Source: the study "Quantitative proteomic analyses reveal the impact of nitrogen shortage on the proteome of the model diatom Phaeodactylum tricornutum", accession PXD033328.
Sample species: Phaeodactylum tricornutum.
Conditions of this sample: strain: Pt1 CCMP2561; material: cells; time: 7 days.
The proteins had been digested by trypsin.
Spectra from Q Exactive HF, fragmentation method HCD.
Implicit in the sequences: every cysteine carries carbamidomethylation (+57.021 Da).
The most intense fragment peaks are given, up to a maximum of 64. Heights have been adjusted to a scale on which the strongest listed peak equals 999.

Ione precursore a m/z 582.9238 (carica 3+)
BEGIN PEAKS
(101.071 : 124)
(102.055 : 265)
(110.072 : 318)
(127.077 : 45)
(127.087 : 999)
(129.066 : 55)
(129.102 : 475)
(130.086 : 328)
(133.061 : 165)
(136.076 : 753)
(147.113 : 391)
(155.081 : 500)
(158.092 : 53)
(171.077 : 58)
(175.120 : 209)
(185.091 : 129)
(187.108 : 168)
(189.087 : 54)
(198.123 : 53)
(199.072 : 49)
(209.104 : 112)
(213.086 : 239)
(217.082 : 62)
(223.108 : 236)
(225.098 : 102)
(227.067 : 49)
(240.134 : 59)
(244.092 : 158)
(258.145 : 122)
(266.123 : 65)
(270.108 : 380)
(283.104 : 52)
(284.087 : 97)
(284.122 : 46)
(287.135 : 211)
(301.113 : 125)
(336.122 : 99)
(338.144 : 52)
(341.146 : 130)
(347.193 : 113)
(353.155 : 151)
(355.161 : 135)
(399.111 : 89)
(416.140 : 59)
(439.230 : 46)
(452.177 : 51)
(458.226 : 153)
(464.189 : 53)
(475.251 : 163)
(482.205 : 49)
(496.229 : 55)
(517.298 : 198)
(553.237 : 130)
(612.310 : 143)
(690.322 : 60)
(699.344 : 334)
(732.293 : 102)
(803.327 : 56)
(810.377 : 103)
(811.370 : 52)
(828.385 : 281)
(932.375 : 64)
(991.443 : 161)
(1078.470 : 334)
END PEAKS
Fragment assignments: Q immonium at 101.071; E immonium at 102.055; H immonium at 110.072; a2 at 127.087; y1-H2O at 129.102; y1-NH3 at 130.086; Y immonium at 136.076; y1 at 147.113; b2 at 155.081; internal PD-CO at 185.091; internal VS at 187.108; internal ES-CO at 189.087; internal ES-H2O at 199.072; internal PD at 213.086; internal ES at 217.082; internal SH at 225.098; internal DQ at 244.092; y2-H2O at 258.145; internal HQ at 266.123; b3 at 270.108; internal DQG at 301.113; internal PDQ at 341.146; y3 at 347.193; internal SHQ at 353.155; internal DQGD at 416.140; y4-NH3 at 458.226; y4 at 475.251; y8++ at 496.229; y5 at 612.310; y6 at 699.344; y7-H2O at 810.377; y7 at 828.385; y8 at 991.443; y9 at 1078.470
Top candidate: GPDQGDVSYESHQAEK - almost certain
Modified residues: none
Calculated monoisotopic mass: 1745.7493 Da
Precursor mass error: +0.2 ppm
Explained intensity: 74%
Bonds covered: 10 of 15
Order not shown by the fragments: G1-P2, Q4-V7, A14-E15